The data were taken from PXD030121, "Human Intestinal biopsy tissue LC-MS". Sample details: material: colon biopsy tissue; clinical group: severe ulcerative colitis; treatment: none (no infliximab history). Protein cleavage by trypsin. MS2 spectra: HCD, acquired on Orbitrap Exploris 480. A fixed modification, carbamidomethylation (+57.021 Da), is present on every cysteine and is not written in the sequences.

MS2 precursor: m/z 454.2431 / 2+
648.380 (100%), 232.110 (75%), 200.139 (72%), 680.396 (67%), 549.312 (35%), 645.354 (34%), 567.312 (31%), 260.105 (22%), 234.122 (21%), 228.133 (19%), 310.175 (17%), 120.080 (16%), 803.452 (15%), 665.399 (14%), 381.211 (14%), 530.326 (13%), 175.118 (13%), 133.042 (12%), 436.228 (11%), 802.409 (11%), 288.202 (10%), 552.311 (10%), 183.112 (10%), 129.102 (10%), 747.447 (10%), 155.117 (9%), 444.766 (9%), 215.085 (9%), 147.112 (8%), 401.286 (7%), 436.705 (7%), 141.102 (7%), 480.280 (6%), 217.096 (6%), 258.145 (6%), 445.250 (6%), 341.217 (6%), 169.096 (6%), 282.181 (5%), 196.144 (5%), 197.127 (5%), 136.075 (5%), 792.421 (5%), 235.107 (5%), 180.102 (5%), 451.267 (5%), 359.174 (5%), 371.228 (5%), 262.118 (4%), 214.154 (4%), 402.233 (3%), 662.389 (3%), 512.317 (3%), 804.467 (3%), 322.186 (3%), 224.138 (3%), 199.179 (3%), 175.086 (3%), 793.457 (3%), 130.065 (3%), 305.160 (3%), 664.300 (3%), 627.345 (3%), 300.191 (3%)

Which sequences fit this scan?
CVVLNFR - 99%

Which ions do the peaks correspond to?
120.08: immonium F, 133.04: a1, 175.12: y1, 232.11: a2, 260.11: b2, 305.16: y2-17, 322.19: y2, 359.17: b3, 436.23: y3, 549.31: y4, 648.38: y5, 747.45: y6
Further peaks fit a co-eluting peptide: NFDEILR (2+, m/z 453.74): 262.12: b2, 288.20: y2, 401.29: y3, 530.33: y4, 645.35: y5, 792.42: y6